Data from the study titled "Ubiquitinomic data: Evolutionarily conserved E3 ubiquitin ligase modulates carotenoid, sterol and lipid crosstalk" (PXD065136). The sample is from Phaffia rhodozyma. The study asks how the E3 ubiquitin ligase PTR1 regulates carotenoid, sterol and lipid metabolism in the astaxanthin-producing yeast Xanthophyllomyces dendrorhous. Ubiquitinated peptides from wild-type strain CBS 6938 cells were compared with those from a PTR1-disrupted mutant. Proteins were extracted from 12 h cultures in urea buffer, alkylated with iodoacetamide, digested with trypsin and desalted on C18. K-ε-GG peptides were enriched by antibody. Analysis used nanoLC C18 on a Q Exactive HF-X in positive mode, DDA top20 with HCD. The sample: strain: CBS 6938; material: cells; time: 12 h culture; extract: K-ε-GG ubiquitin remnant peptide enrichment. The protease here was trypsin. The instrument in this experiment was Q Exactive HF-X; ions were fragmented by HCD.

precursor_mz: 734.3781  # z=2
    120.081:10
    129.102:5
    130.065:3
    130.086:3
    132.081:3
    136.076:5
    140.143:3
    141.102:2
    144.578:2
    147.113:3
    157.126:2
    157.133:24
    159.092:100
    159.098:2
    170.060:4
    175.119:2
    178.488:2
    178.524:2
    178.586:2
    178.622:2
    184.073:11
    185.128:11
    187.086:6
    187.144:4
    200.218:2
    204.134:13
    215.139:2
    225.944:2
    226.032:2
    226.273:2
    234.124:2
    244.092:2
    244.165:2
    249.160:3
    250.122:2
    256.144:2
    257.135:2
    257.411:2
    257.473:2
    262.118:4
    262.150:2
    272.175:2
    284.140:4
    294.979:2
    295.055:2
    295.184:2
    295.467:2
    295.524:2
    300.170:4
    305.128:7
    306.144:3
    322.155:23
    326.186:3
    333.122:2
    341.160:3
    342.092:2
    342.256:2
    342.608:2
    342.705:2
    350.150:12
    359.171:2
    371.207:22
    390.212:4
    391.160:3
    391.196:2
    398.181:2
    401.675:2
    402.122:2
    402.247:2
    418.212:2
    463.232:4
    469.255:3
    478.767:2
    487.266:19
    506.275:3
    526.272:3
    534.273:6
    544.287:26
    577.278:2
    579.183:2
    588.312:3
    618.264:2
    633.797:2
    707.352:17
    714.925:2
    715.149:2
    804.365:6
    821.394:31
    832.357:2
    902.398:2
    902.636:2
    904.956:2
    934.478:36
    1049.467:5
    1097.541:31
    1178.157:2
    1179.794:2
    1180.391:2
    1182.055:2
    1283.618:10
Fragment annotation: y1 at 147.113, y2 at 204.134, y3 at 390.212, y4 at 487.266, y5 at 544.287, y6 at 707.352, y7 at 821.394, y8 at 934.478, y9 at 1097.541, y10 at 1283.618, b2 at 185.128, b3 at 371.207, b4 at 534.273, y1-H2O at 129.102, y1-NH3 at 130.086, y4-H2O at 469.255, y7-NH3 at 804.365, y10-NH3++ at 633.797, a2 at 157.133, a4 at 506.275, int(PW-CO) at 256.144, int(LW-CO) at 272.175, int(PW) at 284.140, int(LW) at 300.170, int(WY-CO) at 322.155, int(GPW) at 341.160, int(WY) at 350.150, int(YIN) at 391.196, int(GPWG) at 398.181, int(LWY) at 463.232, int(WYIN) at 577.278, imm Y at 136.076, imm W at 159.092
Best match: ALWYINYGPWGK
Probability correct: 0.99
Modified residues: none
Elemental formula: C74H98N16O16
Monoisotopic mass: 1466.7347 Da
Precursor error: +4.7 ppm
Explained intensity: 72%
Protein match: Cytochrome c oxidase, subunit IV/COX5b (A0A0F7SVC4)
Location: 212-223
Species: Phaffia rhodozyma
Order taken from the database: A1-L2